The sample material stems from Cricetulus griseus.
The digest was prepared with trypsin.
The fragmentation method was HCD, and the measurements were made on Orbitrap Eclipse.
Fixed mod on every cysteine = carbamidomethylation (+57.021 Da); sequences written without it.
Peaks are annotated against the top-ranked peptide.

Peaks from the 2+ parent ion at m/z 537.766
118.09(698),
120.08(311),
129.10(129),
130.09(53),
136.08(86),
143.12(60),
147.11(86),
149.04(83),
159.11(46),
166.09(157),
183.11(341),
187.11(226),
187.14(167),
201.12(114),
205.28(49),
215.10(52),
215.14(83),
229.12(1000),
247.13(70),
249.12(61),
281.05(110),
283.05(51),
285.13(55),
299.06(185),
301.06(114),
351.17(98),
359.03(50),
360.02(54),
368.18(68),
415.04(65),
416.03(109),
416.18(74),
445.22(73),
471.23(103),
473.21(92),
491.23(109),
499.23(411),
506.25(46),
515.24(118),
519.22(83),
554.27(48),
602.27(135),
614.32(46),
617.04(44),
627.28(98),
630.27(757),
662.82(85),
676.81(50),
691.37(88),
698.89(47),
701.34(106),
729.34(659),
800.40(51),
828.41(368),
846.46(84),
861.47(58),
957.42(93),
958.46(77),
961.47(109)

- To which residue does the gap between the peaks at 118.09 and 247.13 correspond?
  Difference 129.04, in line with glutamate (E) (residue mass 129.04).

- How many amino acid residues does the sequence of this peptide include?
  9 amino acid residues.

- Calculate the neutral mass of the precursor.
  Neutral mass: 1073.517 Da; formula: (m/z − 1.00728) × 2.

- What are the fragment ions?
  118.09 -> y1+ +V, 247.13 -> y2+ +E, 215.10 -> b2+ +DV, 499.23 -> b4+ +FH, 630.27 -> b5+ +M, 729.34 -> b6+ +V, 828.41 -> b7+ +V, 229.12 -> y2-H2O+, 187.11 -> a2+, 471.23 -> a4+, 602.27 -> a5+, 701.34 -> a6+, 285.13 -> int FH, 416.18 -> int FHM, 515.24 -> int VFHM, 120.08 -> immonium F

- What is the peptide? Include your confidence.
  DVFHMVVEV
Conf.: 99%